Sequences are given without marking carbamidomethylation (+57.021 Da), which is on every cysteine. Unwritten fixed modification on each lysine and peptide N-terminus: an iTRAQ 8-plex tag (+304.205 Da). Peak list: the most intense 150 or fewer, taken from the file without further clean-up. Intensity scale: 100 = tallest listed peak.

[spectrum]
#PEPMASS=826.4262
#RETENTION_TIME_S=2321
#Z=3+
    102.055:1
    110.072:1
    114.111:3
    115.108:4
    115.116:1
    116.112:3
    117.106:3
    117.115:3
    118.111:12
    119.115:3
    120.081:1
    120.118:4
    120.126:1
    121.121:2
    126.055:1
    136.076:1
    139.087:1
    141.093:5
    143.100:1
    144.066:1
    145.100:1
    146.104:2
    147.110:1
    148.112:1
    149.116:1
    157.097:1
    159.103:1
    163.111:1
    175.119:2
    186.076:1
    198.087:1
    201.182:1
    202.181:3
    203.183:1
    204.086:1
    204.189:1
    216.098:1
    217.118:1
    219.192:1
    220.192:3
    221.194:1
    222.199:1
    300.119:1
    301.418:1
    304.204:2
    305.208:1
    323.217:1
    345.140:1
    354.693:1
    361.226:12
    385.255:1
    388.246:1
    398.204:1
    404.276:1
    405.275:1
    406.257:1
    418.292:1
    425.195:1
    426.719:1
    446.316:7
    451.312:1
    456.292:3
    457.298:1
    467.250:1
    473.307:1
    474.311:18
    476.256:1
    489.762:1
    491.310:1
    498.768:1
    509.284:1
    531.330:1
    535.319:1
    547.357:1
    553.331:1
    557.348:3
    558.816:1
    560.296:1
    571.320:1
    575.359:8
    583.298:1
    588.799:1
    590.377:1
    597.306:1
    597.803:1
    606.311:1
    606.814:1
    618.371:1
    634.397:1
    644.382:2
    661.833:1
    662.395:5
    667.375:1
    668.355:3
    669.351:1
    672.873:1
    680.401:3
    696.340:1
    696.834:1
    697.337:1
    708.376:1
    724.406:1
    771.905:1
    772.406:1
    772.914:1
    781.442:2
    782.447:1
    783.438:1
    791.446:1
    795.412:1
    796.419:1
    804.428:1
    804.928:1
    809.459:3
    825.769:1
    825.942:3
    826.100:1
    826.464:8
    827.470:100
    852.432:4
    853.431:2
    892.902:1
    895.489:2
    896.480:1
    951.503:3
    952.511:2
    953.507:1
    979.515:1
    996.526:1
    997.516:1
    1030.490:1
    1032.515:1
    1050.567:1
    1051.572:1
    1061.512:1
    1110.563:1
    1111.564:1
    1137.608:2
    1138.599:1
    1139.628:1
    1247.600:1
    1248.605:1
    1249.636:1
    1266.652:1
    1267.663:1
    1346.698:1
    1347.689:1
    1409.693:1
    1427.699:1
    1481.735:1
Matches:
1) TFDLNTNTESVVGSHDAPIR, probability 99%
Mods: only the fixed ones | Chemical formula: C99[13C]7H169N30[15N]O37 | Calculated mass: 2476.2501 Da | Error: +2.7 ppm | Explained intensity: 25% | Backbone bonds with an ion: 18 of 19 | From protein: Mitotic checkpoint protein BUB3 (C7M84_018399, A0A3R7SJK4) | Taxon: Penaeus vannamei | Neutral mass: 2476.257 Da | Order not shown by the fragments: P18-I19
Fragment matches:
| m/z | ion |
|---|---|
| 175.12 | y1 |
| 385.26 | y3 |
| 456.29 | y4 |
| 571.32 | y5 |
| 708.38 | y6 |
| 354.69 | y6++ |
| 795.41 | y7 |
| 398.20 | y7++ |
| 852.43 | y8 |
| 426.72 | y8++ |
| 951.50 | y9 |
| 476.26 | y9++ |
| 1050.57 | y10 |
| 1137.61 | y11 |
| 1266.65 | y12 |
| 1481.74 | y14 |
| 406.26 | b1 |
| 553.33 | b2 |
| 668.36 | b3 |
| 781.44 | b4 |
| 895.49 | b5 |
| 996.53 | b6 |
| 1110.56 | b7 |
| 1427.70 | b10 |
| 467.25 | y9-H2O++ |
| 560.30 | y11-H2O++ |
| 1249.64 | y12-NH3 |
| 535.32 | b2-H2O |
| 979.52 | b6-NH3 |
| 1409.69 | b10-H2O |
| 345.14 | int(NTE) |
| 102.06 | immonium E |
| 110.07 | immonium H |
| 114.11 | reporter ion |
| 115.11 | reporter ion |
| 115.12 | reporter ion |
| 116.11 | reporter ion |
| 117.11 | reporter ion |
| 117.12 | reporter ion |
| 118.11 | reporter ion |
| 119.12 | reporter ion |
| 120.12 | reporter ion |
| 121.12 | reporter ion |
| 457.30 | y4 13C |
| 782.45 | b4 13C |
| 796.42 | y7 13C |
| 853.43 | y8 13C |
| 952.51 | y9 13C |
| 953.51 | y9 13C2 |
| 1051.57 | y10 13C |
| 1111.56 | b7 13C |
| 1267.66 | y12 13C |

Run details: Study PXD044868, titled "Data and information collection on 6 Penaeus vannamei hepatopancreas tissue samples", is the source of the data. Derived from Penaeus vannamei. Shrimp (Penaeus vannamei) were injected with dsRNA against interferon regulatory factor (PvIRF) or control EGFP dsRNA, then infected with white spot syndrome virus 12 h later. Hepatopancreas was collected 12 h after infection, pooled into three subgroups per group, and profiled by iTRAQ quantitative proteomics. Recorded for this sample: material: hepatopancreas; treatment: white spot syndrome virus infection; time: 12 h post infection. The protease here was trypsin. Instrument: Q Exactive HF.